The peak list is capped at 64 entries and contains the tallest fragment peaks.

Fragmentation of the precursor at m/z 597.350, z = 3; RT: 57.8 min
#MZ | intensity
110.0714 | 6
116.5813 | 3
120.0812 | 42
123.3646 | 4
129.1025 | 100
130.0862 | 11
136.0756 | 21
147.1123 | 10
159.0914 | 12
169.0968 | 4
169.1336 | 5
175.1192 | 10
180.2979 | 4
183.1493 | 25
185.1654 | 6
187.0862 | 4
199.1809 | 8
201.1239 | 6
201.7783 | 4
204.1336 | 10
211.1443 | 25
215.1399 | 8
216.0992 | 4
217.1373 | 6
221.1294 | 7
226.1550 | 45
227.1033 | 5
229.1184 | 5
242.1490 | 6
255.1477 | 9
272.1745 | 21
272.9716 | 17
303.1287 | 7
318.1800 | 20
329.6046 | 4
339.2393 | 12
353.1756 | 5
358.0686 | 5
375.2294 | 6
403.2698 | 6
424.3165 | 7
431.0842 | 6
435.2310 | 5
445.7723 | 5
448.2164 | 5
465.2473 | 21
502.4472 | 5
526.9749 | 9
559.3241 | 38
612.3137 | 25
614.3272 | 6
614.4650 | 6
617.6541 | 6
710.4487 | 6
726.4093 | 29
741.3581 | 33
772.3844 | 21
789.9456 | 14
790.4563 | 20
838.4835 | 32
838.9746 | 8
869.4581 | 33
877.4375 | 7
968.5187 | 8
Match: IPKIQQLVKEFFNGK at M+1
Est. probability: 0.85
Not ruled out: something unlisted [0.15]
Modified residues: none | Matched intensity: 55% | Bonds covered: 11 of 14 | Taxon: Homo sapiens | Order not fixed by the main ion series: I4-L7
Peak assignments: 120.0812 immonium F; 129.1025 y(1)-H2O; 130.0862 y(1)-NH3; 147.1123 y(1); 183.1493 a(2); 204.1336 y(2); 211.1443 b(2); 318.1800 y(3); 339.2393 b(3); 435.2310 y(7) 2+; 448.2164 y(4)-NH3; 465.2473 y(4); 526.9749 y(13) 3+; 559.3241 y(14) 3+; 612.3137 y(5); 741.3581 y(6); 789.9456 y(13) 2+; 838.4835 y(14) 2+; 869.4581 y(7); 968.5187 y(8)

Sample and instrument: organism=Homo sapiens. Protease for the digest: trypsin. Fragmentation by HCD.